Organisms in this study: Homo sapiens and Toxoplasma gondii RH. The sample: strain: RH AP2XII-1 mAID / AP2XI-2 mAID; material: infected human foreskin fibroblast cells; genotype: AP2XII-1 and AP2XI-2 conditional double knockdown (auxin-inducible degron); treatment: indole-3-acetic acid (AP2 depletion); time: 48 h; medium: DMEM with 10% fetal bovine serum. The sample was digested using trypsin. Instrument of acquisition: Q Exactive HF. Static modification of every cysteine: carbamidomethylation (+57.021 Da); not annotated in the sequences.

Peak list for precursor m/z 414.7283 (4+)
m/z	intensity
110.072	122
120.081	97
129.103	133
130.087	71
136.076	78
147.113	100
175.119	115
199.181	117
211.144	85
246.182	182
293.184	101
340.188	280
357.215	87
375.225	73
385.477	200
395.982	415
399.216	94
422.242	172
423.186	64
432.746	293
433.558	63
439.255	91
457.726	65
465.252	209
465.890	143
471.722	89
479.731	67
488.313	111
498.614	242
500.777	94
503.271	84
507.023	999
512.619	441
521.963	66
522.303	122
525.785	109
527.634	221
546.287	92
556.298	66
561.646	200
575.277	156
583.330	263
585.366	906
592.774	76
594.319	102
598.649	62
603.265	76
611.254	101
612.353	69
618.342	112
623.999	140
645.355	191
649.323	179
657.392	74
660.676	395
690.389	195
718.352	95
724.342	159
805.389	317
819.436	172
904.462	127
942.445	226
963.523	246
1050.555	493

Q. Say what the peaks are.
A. [(110.072, "immonium H"), (129.103, "y1-H2O"), (130.087, "y1-NH3"), (147.113, "y1"), (199.181, "a2"), (246.182, "y2"), (293.184, "y5 2+"), (340.188, "PLE internal"), (357.215, "y3-H2O"), (375.225, "y3"), (439.255, "PLEV internal"), (488.313, "y4"), (525.785, "y10 2+"), (585.366, "y5"), (594.319, "y11 2+"), (649.323, "y12-H2O 2+"), (963.523, "y9"), (1050.555, "y10")]

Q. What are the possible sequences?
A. LLNQHSSGPHPLEVK
P(correct): 99%